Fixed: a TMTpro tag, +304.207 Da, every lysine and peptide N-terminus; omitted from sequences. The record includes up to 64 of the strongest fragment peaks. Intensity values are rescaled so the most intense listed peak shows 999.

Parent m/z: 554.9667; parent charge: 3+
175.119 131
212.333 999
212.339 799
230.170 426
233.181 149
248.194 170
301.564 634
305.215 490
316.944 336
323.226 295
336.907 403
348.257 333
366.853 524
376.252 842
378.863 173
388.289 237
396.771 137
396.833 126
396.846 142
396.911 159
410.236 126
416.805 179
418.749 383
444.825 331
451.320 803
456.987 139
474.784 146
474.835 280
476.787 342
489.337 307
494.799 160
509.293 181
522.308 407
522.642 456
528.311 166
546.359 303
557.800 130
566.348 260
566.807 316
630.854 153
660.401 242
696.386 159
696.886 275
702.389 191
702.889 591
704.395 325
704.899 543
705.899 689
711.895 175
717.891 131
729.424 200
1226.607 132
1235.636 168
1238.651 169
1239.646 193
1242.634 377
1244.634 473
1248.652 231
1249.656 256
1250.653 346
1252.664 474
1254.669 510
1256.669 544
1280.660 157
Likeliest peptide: ALGNS(ph)NRDK (0.99)
PTMs: phosphorylation on S5; Molecular formula: C54[13C]14H118N17[15N]4O24P; Calculated mass: 1661.8747 Da; Error: +2.1 ppm; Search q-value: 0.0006; Source protein: Serine/threonine-protein kinase MRCK beta (Cdc42bpb, Q7TT50); Location: 477-485
Peak identities: whole tag 305.215; a1 348.257; b1 376.252; y4-NH3++ 410.236; y4++ 418.749; y1 451.320; b2 489.337; precursor-H3PO4+++ 522.308; precursor-H3PO4+++ isotope 522.642; b3 546.359; b8-H3PO4++ 557.800; y2 566.348; b4 660.401; b5-H3PO4 729.424

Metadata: Species of origin: Mus musculus. Sample conditions: material: brain. Proteolysis was carried out with trypsin. Instrument used: Q Exactive HF. Fragmentation used: HCD.